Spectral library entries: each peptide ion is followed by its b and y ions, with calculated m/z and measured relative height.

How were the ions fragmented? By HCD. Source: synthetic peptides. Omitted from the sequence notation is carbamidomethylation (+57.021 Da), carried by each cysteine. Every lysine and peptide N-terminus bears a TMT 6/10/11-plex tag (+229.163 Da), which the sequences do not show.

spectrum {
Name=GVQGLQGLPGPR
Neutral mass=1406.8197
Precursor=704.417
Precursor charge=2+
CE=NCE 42
175.119: 25 = y1 | 272.172: 19 = y2 | 287.192: 100 = b1 | 329.193: 9 = y3 | 386.260: 60 = b2
426.246: 100 = y4 | 514.319: 51 = b3 | 539.330: 11 = y5 | 571.340: 87 = b4 | 596.352: 26 = y6
684.424: 53 = b5 | 724.410: 15 = y7 | 812.483: 45 = b6 | 837.494: 8 = y8 | 869.504: 89 = b7
894.516: 32 = y9 | 982.588: 25 = b8 | 1022.574: 23 = y10 | 1121.643: 11 = y11
}

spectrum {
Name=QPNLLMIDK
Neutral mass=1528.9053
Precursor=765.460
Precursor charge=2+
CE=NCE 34
358.229: 100 = b1 | 376.276: 58 = y1 | 455.282: 2 = b2 | 491.303: 15 = y2 | 569.324: 9 = b3
586.849: 4 = y8^2 | 604.387: 14 = y3 | 682.409: 11 = b4 | 735.427: 17 = y4 | 795.493: 11 = b5
848.511: 10 = y5 | 926.533: 7 = b6 | 961.595: 3 = y6 | 1039.617: 3 = b7 | 1075.638: 2 = y7
1154.644: 10 = b8 | 1172.691: 35 = y8
}

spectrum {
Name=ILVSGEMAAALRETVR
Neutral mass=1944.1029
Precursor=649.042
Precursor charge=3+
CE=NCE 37
175.119: 84 = y1 | 274.187: 6 = y2 | 343.254: 69 = b1 | 375.235: 18 = y3 | 387.235: 5 = y6^2
456.338: 41 = b2 | 458.272: 7 = y8^2 | 504.278: 12 = y4 | 555.407: 35 = b3 | 559.311: 34 = y10^2
642.439: 12 = b4 | 652.343: 8 = y12^2 | 695.859: 28 = y13^2 | 699.460: 23 = b5 | 721.424: 5 = b12^2
745.393: 40 = y14^2 | 785.945: 12 = b13^2 | 801.935: 74 = y15^2 | 828.503: 100 = b6 | 836.469: 25 = b14^2
886.003: 30 = b15^2 | 959.543: 15 = b7 | 1030.580: 11 = b8 | 1101.618: 8 = b9 | 1390.711: 5 = y13
}

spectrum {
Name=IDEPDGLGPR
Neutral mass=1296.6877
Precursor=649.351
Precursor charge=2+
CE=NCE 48
175.119: 26 = y1 | 272.172: 15 = y2 | 329.193: 14 = y3 | 343.254: 23 = b1 | 442.277: 5 = y4
458.281: 78 = b2 | 499.299: 100 = y5 | 587.324: 31 = b3 | 614.326: 3 = y6 | 684.377: 1 = b4
711.378: 14 = y7 | 799.404: 13 = b5 | 840.421: 8 = y8 | 856.425: 9 = b6 | 955.448: 1 = y9
}

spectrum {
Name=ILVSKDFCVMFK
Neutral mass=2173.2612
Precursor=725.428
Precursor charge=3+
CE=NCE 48
343.254: 100 = b1 | 376.276: 38 = y1 | 456.338: 58 = b2 | 500.352: 3 = b5^2 | 523.344: 27 = y2
555.407: 24 = b3 | 557.865: 30 = b6^2 | 631.400: 6 = b7^2 | 642.439: 7 = b4 | 654.385: 21 = y3
711.415: 9 = b8^2 | 753.453: 7 = y4 | 913.484: 4 = y5 | 1060.552: 3 = y6 | 1114.724: 2 = b6
}

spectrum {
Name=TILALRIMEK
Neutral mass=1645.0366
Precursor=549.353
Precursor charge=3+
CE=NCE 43
253.163: 20 = y2^2 | 331.218: 42 = b1 | 375.225: 4 = y4^2 | 376.276: 89 = y1 | 444.302: 60 = b2
449.308: 31 = b6^2 | 505.318: 60 = y2 | 505.850: 5 = b7^2 | 545.336: 11 = y7^2 | 557.386: 66 = b3
601.878: 14 = y8^2 | 628.423: 100 = b4 | 635.891: 13 = b9^2 | 636.359: 76 = y3 | 658.420: 24 = y9^2
741.507: 21 = b5 | 749.443: 45 = y4
}

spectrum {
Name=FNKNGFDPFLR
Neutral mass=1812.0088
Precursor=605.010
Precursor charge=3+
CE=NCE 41
175.119: 36 = y1 | 218.139: 2 = y3^2 | 288.203: 4 = y2 | 377.239: 6 = b1 | 424.773: 4 = b3^2
435.271: 1 = y3 | 481.795: 4 = b4^2 | 491.282: 4 = b2 | 510.306: 7 = b5^2 | 532.324: 100 = y4
583.840: 4 = b6^2 | 641.353: 40 = b7^2 | 689.880: 2 = b8^2 | 763.414: 1 = b9^2 | 851.441: 1 = y7
965.484: 1 = y8
}

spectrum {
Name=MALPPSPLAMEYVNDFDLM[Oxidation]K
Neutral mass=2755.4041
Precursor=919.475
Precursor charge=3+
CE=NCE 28
361.211: 2 = b1 | 376.276: 30 = y1 | 432.248: 8 = b2 | 449.749: 1 = y5^2 | 523.311: 12 = y2
545.332: 100 = b3 | 613.818: 1 = y8^2 | 636.395: 9 = y3 | 642.385: 5 = b4 | 695.350: 4 = y9^2
751.422: 10 = y4 | 826.469: 39 = b6 | 898.491: 13 = y5 | 965.978: 3 = y14^2 | 1013.518: 9 = y6
1036.606: 13 = b8 | 1106.547: 2 = y17^2 | 1107.643: 15 = b9 | 1127.560: 26 = y7 | 1226.629: 10 = y8
1238.684: 4 = b10 | 1367.726: 5 = b11 | 1389.692: 7 = y9 | 1530.790: 2 = b12 | 1649.775: 2 = y11
}

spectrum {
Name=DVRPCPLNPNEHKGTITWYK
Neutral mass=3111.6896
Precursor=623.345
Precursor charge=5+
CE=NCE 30
270.173: 3 = y2^2 | 300.687: 7 = b3^2 | 345.197: 48 = b1 | 349.213: 2 = b4^2 | 363.213: 2 = y3^2
376.276: 91 = y1 | 429.229: 18 = b5^2 | 444.266: 2 = b2 | 477.755: 2 = b6^2 | 520.803: 7 = y6^2
534.297: 23 = b7^2 | 539.339: 97 = y2 | 553.614: 11 = b12^3 | 591.319: 100 = b8^2 | 600.367: 4 = b3
639.845: 5 = b9^2 | 644.696: 4 = y12^3 | 672.700: 5 = b13^3 | 691.707: 5 = b14^3 | 696.866: 28 = b10^2
720.405: 3 = y14^3 | 725.418: 41 = y3 | 727.942: 15 = y8^2 | 761.388: 26 = b11^2 | 763.084: 4 = b16^3
796.472: 11 = y9^2 | 796.767: 4 = b17^3 | 826.466: 24 = y4 | 838.451: 3 = y17^3 | 860.993: 4 = y10^2
939.550: 4 = y5 | 1097.619: 3 = y7
}

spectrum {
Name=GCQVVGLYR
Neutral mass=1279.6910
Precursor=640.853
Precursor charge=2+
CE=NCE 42
175.119: 69 = y1 | 287.192: 16 = b1 | 338.182: 9 = y2 | 447.222: 41 = b2 | 451.266: 4 = y3
508.288: 9 = y4 | 575.281: 100 = b3 | 607.356: 7 = y5 | 674.349: 49 = b4 | 706.425: 5 = y6
773.418: 15 = b5 | 830.439: 24 = b6 | 834.483: 2 = y7
}